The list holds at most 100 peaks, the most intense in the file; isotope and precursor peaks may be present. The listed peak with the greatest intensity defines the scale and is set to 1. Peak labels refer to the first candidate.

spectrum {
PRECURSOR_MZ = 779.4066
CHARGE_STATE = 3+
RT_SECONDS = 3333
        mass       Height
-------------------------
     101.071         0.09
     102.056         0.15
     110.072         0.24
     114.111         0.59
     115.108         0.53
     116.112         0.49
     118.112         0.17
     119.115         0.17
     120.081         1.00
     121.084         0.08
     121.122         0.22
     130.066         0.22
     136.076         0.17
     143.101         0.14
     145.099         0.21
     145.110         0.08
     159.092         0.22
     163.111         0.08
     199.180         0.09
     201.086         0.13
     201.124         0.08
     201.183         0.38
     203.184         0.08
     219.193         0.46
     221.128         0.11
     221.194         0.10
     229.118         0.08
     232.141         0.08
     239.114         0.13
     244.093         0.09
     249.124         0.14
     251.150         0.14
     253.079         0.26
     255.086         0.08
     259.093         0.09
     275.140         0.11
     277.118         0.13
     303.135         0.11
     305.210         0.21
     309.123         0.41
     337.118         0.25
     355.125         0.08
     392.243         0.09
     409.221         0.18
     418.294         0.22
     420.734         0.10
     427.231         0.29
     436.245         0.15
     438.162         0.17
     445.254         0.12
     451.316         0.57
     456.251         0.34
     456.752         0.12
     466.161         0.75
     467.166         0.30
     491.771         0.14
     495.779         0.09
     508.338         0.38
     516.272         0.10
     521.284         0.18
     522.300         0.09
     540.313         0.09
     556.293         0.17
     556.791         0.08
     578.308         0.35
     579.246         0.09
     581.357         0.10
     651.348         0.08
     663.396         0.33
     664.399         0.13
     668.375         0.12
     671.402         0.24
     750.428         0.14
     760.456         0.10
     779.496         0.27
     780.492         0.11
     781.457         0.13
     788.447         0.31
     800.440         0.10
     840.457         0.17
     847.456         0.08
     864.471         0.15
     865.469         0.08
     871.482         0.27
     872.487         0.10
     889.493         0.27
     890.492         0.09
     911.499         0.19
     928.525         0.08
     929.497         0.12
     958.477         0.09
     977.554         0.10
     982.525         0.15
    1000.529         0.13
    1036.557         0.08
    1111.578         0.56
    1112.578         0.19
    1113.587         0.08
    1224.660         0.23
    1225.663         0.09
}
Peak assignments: y4 = 427.231, y5 +L = 540.313, y6 +Q = 668.375, y7 +I = 781.457, y8 +F = 928.525, b1 +[iTRAQ8plex]-S = 392.243, b2 +E = 521.284, b3 +G = 578.308, b5 +PL = 788.447, b6 +T = 889.493, b7 +F = 1036.557, y4-18 = 409.221, y5-18 = 522.300, y6-17 = 651.348, y8-17 = 911.499, y8-17(2+) = 456.251, b6-18 = 871.482, immonium Q = 101.071, immonium E = 102.056, immonium H = 110.072, cleaved tag = 305.210, tag reporter = 114.111, tag reporter = 115.108, tag reporter = 116.112, tag reporter = 118.112, tag reporter = 119.115, tag reporter = 121.122, y8-17(2+)+i = 456.752, b6-18+i = 872.487, b6+i = 890.492
First choice: [iTRAQ8plex]-SEGPLTFEDQFIQLHTGL
Probability correct: 99%
Modified residues: an iTRAQ 8-plex tag on the N-terminus
Formula: C99[13C]7H162N25[15N]O33
Error: -1.0 ppm
Explained intensity: 33%
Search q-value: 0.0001
Neutral mass: 2335.198 Da
Residues whose order the peaks leave open: P4-L5, E8-Q10, H15-L18

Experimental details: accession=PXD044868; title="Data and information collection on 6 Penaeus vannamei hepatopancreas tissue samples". Organism: Penaeus vannamei. Sample conditions: material: hepatopancreas; treatment: white spot syndrome virus infection; time: 12 h post infection. Protease used: trypsin. Run on Q Exactive HF.